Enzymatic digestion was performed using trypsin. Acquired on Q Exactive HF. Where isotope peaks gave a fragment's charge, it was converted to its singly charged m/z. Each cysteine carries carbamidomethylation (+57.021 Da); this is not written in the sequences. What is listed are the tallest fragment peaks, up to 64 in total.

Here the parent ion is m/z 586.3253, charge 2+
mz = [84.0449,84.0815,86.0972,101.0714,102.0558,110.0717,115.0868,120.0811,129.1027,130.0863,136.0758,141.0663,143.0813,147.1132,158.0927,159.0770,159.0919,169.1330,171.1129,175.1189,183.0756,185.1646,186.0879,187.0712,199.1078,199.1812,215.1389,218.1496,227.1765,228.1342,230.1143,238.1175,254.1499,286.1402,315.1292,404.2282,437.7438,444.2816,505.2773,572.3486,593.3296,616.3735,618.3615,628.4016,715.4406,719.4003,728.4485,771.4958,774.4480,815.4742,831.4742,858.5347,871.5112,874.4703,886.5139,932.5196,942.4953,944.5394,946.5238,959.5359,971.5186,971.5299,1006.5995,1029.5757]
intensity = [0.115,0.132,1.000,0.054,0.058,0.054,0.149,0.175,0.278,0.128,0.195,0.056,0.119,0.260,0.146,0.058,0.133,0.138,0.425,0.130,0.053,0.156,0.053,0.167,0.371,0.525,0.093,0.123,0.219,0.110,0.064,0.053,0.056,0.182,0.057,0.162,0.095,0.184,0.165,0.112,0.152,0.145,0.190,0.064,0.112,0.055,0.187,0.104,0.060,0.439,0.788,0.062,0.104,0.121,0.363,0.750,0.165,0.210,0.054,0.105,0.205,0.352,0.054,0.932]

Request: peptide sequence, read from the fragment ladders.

The 2+ precursor ion, m/z 586.3253, has neutral mass 1170.636 Da.

In the y series, reading runs from the C-terminus and begins at water plus a proton (19.018):
y1 147.1132: +128.0954 = K
y2 218.1496: +71.0364 = A
y3 404.2282: +186.0786 = W
y4 505.2773: +101.0491 = T
y5 618.3615: +113.0842 = L/I
y? 774.4480: +156.0865 = a mass that would fit R, or G + V
y? 831.4742: +57.0262 = G
y? 932.5196: +101.0454 = T
y? 1029.5757: +97.0561 = P
Last y ion to MH+: 142.07 = perhaps A + A

Sequence with mass gaps: {142.07}PTG{156.0865}LTWAK. Read L as L or I.

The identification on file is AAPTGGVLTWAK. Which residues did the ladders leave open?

The gap of 142.07 is AA, calculated 142.074.
The gap of 156.0865 is GV, calculated 156.090.
Peptide mass: 1170.640 Da (calculated).

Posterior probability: 99%
What each peak is:
y1: 147.11
y2: 218.15
y3: 404.23
y4: 505.28
y5: 618.36
y7: 774.45
y8: 831.47
y9: 932.52
y10: 1029.58
b2: 143.08
y1-H2O: 129.10
y1-NH3: 130.09
a2: 115.09
imm(K-NH3): 84.08
imm(L/I): 86.10
imm(W): 159.09